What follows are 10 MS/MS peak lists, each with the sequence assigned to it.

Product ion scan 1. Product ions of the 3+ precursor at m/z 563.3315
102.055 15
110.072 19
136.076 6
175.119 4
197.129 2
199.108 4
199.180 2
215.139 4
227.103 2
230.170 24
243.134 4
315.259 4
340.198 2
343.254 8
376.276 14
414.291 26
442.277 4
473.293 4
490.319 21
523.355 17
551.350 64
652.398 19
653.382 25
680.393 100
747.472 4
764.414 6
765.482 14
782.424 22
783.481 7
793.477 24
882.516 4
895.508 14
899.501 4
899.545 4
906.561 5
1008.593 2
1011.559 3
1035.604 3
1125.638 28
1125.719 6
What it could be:
- [TMT6plex]-IAHEILEYNK[TMT6plex] (0.99)
Cleavages seen: 9 of 9; Precursor neutral mass: 1686.973 Da
Ion assignments:
376.276	y1
490.319	y2
653.382	y3
782.424	y4
895.508	y5
1008.593	y6
343.254	b1
414.291	b2
551.350	b3
680.393	b4
793.477	b5
906.561	b6
1035.604	b7
473.293	y2-NH3
764.414	y4-H2O
315.259	a1
523.355	a3
652.398	a4
765.482	a5
215.139	int(EI-CO)
243.134	int(EI)
102.055	E immonium
110.072	H immonium
136.076	Y immonium
230.170	whole tag

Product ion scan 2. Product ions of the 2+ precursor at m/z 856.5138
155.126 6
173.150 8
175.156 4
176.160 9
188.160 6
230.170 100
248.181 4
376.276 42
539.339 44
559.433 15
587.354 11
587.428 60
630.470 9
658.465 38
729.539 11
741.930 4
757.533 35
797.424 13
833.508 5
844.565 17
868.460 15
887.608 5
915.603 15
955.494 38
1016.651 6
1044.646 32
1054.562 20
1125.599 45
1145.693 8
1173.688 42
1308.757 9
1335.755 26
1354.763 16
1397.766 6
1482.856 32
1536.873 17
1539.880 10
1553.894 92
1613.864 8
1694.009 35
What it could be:
- [TMT6plex]-K[TMT6plex]AVSAEEYK[TMT6plex] (0.99)
Cleavages seen: 8 of 8; Precursor neutral mass: 1711.013 Da
Ion assignments:
376.276	y1
539.339	y2
797.424	y4
868.460	y5
955.494	y6
1054.562	y7
1125.599	y8
587.428	b1
658.465	b2
757.533	b3
844.565	b4
915.603	b5
1044.646	b6
1173.688	b7
587.354	b7^2
559.433	a1
630.470	a2
729.539	a3
887.608	a5
1016.651	a6
1145.693	a7
230.170	whole tag

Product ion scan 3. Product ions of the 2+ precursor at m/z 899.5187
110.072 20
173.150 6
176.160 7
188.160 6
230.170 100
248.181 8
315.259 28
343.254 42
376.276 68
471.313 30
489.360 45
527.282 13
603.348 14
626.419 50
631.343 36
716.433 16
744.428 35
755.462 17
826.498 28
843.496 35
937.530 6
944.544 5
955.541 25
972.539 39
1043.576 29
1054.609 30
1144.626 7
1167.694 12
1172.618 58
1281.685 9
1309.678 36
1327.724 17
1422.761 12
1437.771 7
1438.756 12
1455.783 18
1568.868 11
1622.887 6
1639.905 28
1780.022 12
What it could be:
- [TMT6plex]-IQC[Carbamidomethyl]IVEAEHLK[TMT6plex] (0.99)
Cleavages seen: 10 of 10; Precursor neutral mass: 1797.023 Da
Ion assignments:
376.276	y1
489.360	y2
626.419	y3
755.462	y4
826.498	y5
955.541	y6
1054.609	y7
1167.694	y8
1327.724	y9
1455.783	y10
343.254	b1
471.313	b2
631.343	b3
744.428	b4
843.496	b5
972.539	b6
1043.576	b7
1172.618	b8
1309.678	b9
1422.761	b10
937.530	y6-H2O
1437.771	y10-H2O
1438.756	y10-NH3
315.259	a1
603.348	a3
716.433	a4
944.544	a6
1144.626	a8
1281.685	a9
110.072	H immonium
230.170	whole tag

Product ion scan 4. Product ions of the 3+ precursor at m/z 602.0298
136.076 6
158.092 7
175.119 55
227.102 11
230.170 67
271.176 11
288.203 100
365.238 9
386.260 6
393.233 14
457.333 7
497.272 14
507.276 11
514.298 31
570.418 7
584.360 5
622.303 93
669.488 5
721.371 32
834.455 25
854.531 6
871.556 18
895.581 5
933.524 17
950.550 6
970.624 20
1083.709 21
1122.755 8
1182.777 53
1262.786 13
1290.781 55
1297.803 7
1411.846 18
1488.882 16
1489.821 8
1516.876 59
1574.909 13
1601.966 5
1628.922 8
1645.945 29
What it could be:
- [TMT6plex]-YNDVLVK[TMT6plex]PEIR (0.99)
Cleavages seen: 9 of 10; Precursor neutral mass: 1803.068 Da
Ion assignments:
175.119	y1
288.203	y2
514.298	y4
871.556	y5
970.624	y6
1083.709	y7
1182.777	y8
1297.803	y9
1411.846	y10
393.233	b1
507.276	b2
622.303	b3
721.371	b4
834.455	b5
933.524	b6
1290.781	b7
1516.876	b9
158.092	y1-NH3
271.176	y2-NH3
497.272	y4-NH3
854.531	y5-NH3
365.238	a1
1262.786	a7
1488.882	a9
227.102	int(PE)
457.333	int(VK[TMT6plex])
570.418	int(LVK[TMT6plex])
584.360	int(K[TMT6plex]PE)
669.488	int(VLVK[TMT6plex])
136.076	Y immonium
230.170	whole tag

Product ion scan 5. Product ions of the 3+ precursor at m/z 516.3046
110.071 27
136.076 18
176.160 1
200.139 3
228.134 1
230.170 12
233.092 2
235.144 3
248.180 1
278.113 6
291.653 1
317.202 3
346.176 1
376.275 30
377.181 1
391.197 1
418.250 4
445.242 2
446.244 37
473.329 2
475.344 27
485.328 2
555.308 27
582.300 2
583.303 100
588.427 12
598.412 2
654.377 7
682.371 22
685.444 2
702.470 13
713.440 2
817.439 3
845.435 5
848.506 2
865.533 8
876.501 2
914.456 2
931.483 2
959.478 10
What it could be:
- [TMT6plex]-SEHVYNLVK[TMT6plex] (0.99)
Cleavages seen: 8 of 8; Precursor neutral mass: 1545.892 Da
Ion assignments:
376.275	y1
475.344	y2
588.427	y3
702.470	y4
865.533	y5
317.202	b1
446.244	b2
583.303	b3
682.371	b4
845.435	b5
959.478	b6
685.444	y4-NH3
848.506	y5-NH3
418.250	a2
555.308	a3
654.377	a4
817.439	a5
931.483	a6
200.139	int(NL-CO)
228.134	int(NL)
278.113	int(YN)
377.181	int(VYN)
391.197	int(YNL)
110.071	H immonium
136.076	Y immonium
230.170	whole tag

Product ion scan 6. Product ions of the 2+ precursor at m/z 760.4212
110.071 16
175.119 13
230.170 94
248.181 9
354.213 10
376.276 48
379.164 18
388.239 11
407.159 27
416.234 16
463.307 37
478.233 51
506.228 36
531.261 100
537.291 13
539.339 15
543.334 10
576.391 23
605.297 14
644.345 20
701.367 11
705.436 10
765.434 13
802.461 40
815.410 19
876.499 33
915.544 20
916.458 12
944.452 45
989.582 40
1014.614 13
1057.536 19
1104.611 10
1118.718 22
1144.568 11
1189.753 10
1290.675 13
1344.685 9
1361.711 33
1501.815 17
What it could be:
- [TMT6plex]-GEDIGNEISK[TMT6plex] (0.99)
Cleavages seen: 8 of 9; Precursor neutral mass: 1518.828 Da
Ion assignments:
376.276	y1
463.307	y2
576.391	y3
705.436	y4
876.499	y6
989.582	y7
1104.611	y8
416.234	b2
531.261	b3
644.345	b4
701.367	b5
815.410	b6
944.452	b7
1057.536	b8
1144.568	b9
388.239	a2
916.458	a7
230.170	whole tag

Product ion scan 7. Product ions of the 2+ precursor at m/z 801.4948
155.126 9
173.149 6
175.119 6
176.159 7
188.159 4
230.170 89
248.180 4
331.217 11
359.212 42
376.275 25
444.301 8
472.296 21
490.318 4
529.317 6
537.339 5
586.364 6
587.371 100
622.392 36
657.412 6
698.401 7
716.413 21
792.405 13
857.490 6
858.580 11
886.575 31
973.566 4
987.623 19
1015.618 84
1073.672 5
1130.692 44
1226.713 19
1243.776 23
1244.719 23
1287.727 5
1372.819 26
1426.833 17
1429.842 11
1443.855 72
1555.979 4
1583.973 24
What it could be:
- [TMT6plex]-EIGK[TMT6plex]EPNK[TMT6plex] (0.99)
Cleavages seen: 7 of 7; Precursor neutral mass: 1600.975 Da
Ion assignments:
376.275	y1
490.318	y2
587.371	y3
716.413	y4
1073.672	y5
537.339	y5^2
1130.692	y6
1243.776	y7
622.392	y7^2
359.212	b1
472.296	b2
529.317	b3
886.575	b4
1015.618	b5
1226.713	b7
698.401	y4-H2O
331.217	a1
444.301	a2
858.580	a4
987.623	a5
657.412	int(IGK[TMT6plex]E)
230.170	whole tag

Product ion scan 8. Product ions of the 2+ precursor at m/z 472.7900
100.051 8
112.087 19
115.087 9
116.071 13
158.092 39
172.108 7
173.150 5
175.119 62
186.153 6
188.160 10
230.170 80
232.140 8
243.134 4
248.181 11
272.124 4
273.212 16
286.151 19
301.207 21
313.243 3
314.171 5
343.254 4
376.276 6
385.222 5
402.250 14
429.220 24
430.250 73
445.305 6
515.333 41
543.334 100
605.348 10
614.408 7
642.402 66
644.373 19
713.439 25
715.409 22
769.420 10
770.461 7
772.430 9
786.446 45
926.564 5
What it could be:
- [TMT6plex]-AEIVAGR (0.99)
Cleavages seen: 6 of 6; Precursor neutral mass: 943.565 Da
Ion assignments:
175.119	y1
232.140	y2
402.250	y4
515.333	y5
644.373	y6
301.207	b1
430.250	b2
543.334	b3
642.402	b4
713.439	b5
770.461	b6
158.092	y1-NH3
286.151	y3-NH3
385.222	y4-NH3
273.212	a1
614.408	a4
243.134	int(EI)
112.087	R-NH3 immonium
230.170	whole tag

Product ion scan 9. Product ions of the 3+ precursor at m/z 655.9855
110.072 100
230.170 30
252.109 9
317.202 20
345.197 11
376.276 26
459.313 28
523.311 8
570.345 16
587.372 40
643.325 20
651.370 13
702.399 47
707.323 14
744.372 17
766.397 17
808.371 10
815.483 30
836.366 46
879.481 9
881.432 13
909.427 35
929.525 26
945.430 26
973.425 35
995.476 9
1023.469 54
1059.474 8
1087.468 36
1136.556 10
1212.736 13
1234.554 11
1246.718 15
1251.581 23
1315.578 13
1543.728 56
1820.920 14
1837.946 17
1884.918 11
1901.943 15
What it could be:
- [TMT6plex]-DM[Oxidation]TNEHNLDQM[Oxidation]K[TMT6plex] (0.99)
Cleavages seen: 9 of 11; Precursor neutral mass: 1964.935 Da
Ion assignments:
376.276	y1
523.311	y2
651.370	y3
766.397	y4
879.481	y5
345.197	b1
707.323	b4
836.366	b5
973.425	b6
1087.468	b7
1315.578	b9
459.313	y2-CH4SO
587.372	y3-CH4SO
702.399	y4-CH4SO
815.483	y5-CH4SO
929.525	y6-CH4SO
643.325	b4-CH4SO
909.427	b6-CH4SO
1023.469	b7-CH4SO
1136.556	b8-CH4SO
1251.581	b9-CH4SO
317.202	a1
808.371	a5
945.430	a6
1059.474	a7
110.072	H immonium
230.170	whole tag

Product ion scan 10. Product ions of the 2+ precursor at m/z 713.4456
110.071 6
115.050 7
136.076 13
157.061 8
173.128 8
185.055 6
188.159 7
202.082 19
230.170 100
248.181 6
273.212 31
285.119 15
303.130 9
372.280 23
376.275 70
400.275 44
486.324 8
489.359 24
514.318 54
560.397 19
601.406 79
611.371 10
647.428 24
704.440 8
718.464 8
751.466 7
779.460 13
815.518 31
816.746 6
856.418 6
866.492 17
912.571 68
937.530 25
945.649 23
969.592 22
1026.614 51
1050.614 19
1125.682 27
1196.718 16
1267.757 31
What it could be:
- [TMT6plex]-AVGGPPASAIK[TMT6plex] (0.99)
Cleavages seen: 10 of 10; Precursor neutral mass: 1424.877 Da
Ion assignments:
376.275	y1
489.359	y2
560.397	y3
647.428	y4
718.464	y5
815.518	y6
912.571	y7
969.592	y8
1026.614	y9
1125.682	y10
400.275	b2
514.318	b4
611.371	b5
779.460	b7
866.492	b8
937.530	b9
1050.614	b10
273.212	a1
372.280	a2
486.324	a4
751.466	a7
704.440	parent-H2O^2
115.050	int(GG)
230.170	whole tag

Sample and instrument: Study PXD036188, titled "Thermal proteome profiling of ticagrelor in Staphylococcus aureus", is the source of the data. Organism: Staphylococcus aureus. Two-dimensional thermal proteome profiling (temperature and ticagrelor concentration) was used to find proteins whose stability or abundance changes when Staphylococcus aureus lysate or live cells are exposed to the antiplatelet drug ticagrelor. This was part of a study of drug combinations in Gram-positive bacteria, where ticagrelor synergised with cationic antibiotics. Cells or lysate treated with ticagrelor doses, heated across a temperature range; soluble protein collected, processed by modified SP3, trypsin-digested, TMT-labelled, analysed by shotgun LC-MS/MS on a Q Exactive Orbitrap. The protease here was trypsin. Instrument of acquisition: Q Exactive.